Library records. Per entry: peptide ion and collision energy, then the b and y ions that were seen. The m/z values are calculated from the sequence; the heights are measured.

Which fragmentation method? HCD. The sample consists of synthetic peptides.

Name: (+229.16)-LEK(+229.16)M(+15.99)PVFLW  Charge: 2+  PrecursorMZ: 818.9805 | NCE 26
205.097	2	y1
318.181	4	y2
343.254	4	b1
472.297	4	b2
488.799	6	b4++
537.325	1	b5++
586.859	34	b6++
660.393	53	b7++
661.371	5	y5
716.936	100	b8++
829.555	3	b3
976.590	7	b4
1165.664	3	y7
1172.711	5	b6
1294.707	2	y8
1319.780	3	b7

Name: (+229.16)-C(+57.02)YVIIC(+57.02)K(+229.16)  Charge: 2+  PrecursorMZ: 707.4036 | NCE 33
376.276	39	y1
390.201	90	b1
536.306	91	y2
553.264	67	b2
649.390	81	y3
652.333	100	b3
762.474	69	y4
765.417	83	b4
861.543	31	y5
878.501	38	b5
1024.606	29	y6
1038.531	8	b6

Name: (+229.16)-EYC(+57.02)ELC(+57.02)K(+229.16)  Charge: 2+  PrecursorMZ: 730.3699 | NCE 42
359.213	100	b1
376.276	42	y1
522.276	32	b2
536.306	56	y2
649.390	33	y3
682.307	32	b3
778.433	13	y4
811.349	64	b4
924.433	23	b5
938.464	16	y5
1084.464	7	b6
1101.527	16	y6

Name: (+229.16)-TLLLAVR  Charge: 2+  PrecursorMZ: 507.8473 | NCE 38
175.119	100	y1
274.187	4	y2
331.218	22	b1
345.224	6	y3
444.302	25	b2
458.309	7	y4
557.386	66	b3
571.393	11	y5
670.470	63	b4
684.477	20	y6
741.507	73	b5
840.576	13	b6